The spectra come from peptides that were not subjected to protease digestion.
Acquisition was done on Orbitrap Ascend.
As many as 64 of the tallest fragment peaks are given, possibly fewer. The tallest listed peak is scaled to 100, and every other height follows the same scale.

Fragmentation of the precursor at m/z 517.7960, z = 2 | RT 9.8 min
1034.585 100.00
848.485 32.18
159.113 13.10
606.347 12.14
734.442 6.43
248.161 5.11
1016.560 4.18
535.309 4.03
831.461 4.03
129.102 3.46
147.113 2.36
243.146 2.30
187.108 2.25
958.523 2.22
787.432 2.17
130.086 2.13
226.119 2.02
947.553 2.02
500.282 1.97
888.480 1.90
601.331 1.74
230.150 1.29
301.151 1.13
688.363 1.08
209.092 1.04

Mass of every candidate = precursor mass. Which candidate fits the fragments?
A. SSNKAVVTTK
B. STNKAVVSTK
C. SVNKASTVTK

C

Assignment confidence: high
Interpreted peaks: 1034.585 [prec], 848.485 [y8], 159.113 [a2], 606.347 [y6], 734.442 [y7], 248.161 [y2], 535.309 [y5], 831.461 [y8-NH3], 129.102 [y1-H2O], 147.113 [y1], 243.146 [int. NK], 187.108 [b2], 787.432 [b8], 130.086 [y1-NH3], 947.553 [y9], 500.282 [b5], 888.480 [b9], 230.150 [y2-H2O], 301.151 [b3], 688.363 [b7]